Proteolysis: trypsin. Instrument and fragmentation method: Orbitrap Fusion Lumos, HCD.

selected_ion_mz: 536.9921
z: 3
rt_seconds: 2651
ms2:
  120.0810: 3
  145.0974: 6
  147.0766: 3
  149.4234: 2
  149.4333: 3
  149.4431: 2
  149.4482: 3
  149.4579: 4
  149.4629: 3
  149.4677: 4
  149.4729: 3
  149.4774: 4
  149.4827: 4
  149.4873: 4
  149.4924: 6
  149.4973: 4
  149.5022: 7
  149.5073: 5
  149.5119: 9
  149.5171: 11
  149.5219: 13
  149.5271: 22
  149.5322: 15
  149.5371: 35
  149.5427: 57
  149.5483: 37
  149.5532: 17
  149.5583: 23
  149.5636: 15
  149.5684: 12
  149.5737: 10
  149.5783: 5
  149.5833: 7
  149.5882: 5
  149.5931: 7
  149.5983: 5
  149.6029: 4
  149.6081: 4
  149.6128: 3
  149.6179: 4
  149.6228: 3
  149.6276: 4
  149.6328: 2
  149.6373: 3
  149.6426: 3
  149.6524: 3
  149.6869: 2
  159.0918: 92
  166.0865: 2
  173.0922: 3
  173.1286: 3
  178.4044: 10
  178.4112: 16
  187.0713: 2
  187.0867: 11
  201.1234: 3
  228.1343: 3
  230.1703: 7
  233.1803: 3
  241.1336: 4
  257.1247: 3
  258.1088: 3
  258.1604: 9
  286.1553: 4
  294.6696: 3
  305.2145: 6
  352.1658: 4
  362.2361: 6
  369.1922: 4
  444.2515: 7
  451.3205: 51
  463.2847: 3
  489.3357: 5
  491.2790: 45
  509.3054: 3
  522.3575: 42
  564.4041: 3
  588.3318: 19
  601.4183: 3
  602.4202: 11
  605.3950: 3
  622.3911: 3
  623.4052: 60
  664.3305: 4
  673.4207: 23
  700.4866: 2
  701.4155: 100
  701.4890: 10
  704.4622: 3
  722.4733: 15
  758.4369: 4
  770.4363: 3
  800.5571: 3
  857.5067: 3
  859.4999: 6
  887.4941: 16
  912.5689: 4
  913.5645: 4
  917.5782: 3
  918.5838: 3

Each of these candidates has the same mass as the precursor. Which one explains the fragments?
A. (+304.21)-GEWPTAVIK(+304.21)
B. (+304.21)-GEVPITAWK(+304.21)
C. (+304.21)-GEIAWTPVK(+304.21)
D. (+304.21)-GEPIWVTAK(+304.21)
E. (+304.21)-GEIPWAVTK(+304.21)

Result: D, (+304.21)-GEPIWVTAK(+304.21). A count of matched b and y ions gives 4 for A, 3 for B, 3 for C, 9 for D and 6 for E.

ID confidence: confident
Identified fragments:
m/z 451.3205: y1+
m/z 522.3575: y2+
m/z 623.4052: y3+
m/z 722.4733: y4+
m/z 362.2361: b1+
m/z 491.2790: b2+
m/z 588.3318: b3+
m/z 701.4155: b4+
m/z 887.4941: b5+
m/z 605.3950: y3-H2O+
m/z 704.4622: y4-H2O+
m/z 463.2847: a2+
m/z 673.4207: a4+
m/z 859.4999: a5+
m/z 145.0974: int(TA-CO)
m/z 173.0922: int(TA)
m/z 173.1286: int(VT-CO)
m/z 201.1234: int(VT)
m/z 258.1604: int(WV-CO)
m/z 286.1553: int(WV)
m/z 159.0918: W immonium
m/z 305.2145: tag ion